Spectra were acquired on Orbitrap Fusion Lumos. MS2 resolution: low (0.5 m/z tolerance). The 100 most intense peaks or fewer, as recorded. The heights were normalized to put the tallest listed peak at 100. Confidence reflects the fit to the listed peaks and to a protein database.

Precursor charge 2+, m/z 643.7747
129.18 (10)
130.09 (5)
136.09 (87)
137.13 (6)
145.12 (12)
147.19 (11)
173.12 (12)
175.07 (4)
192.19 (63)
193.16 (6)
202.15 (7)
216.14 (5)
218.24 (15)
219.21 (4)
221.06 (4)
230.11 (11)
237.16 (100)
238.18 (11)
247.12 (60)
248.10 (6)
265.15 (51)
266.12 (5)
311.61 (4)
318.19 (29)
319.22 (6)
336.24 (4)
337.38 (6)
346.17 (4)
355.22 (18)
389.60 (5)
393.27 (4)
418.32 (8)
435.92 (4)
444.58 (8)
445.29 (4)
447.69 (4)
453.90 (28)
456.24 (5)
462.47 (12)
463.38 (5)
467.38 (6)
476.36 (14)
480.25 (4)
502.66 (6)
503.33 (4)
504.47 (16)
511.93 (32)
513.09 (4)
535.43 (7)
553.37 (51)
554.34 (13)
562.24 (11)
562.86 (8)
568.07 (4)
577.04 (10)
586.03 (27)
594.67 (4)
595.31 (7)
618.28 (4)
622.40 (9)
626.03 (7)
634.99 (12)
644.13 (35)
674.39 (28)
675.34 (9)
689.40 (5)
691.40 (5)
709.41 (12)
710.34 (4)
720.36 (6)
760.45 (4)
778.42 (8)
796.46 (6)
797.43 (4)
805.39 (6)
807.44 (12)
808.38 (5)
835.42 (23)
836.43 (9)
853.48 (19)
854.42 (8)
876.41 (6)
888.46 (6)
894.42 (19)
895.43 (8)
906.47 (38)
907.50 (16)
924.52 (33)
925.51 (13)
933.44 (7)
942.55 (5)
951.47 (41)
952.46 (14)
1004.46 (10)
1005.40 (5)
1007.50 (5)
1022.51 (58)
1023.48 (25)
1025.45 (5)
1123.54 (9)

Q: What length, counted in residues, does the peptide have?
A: It has 12 residues.

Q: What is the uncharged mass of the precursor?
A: It comes to 1285.535 Da, via (m/z − 1.00728) × 2.

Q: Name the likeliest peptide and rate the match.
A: S[Phospho]PAMKNGGTESK, probability 0.95

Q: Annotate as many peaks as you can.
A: 129.18 -> y1-H2O, 147.19 -> y1, 216.14 -> y2-H2O, 237.16 -> a2, 247.12 -> b2-H2O, 265.15 -> b2, 318.19 -> b3-H2O, 336.24 -> b3, 355.22 -> b6++, 476.36 -> y9++, 511.93 -> y10++, 595.31 -> b5, 634.99 -> precursor-H2O++, 674.39 -> y7-H2O, 675.34 -> y7-H2O iso1, 691.40 -> b6-H2O, 709.41 -> b6, 710.34 -> b6 iso1, 805.39 -> b8-H2O, 906.47 -> b9-H2O, 907.50 -> b9-H2O iso1, 924.52 -> b9, 925.51 -> b9 iso1, 933.44 -> y9-H2O, 951.47 -> y9, 952.46 -> y9 iso1, 1004.46 -> y10-H2O, 1005.40 -> y10-H2O iso1, 1022.51 -> y10, 1023.48 -> y10 iso1, 1123.54 -> b11-NH3

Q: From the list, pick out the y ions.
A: y1, y9 and y10.